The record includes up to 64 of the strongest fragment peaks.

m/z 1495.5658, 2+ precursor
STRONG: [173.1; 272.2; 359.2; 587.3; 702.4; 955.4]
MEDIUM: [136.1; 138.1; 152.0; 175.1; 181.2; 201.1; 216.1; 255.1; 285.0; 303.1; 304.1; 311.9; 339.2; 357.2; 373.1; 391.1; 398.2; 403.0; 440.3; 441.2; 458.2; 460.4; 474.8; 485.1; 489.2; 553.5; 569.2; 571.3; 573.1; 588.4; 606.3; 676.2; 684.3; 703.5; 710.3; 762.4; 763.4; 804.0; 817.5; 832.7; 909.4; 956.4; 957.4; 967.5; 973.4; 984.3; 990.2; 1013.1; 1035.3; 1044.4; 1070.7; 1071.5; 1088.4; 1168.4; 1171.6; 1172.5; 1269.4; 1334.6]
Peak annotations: none made
Likeliest peptide: unknown
Neutral mass: 2989.117 Da

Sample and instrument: The sample is from Mus musculus. MS used: Orbitrap Fusion Lumos. Fragment masses are of low resolution, good to about 0.5 m/z.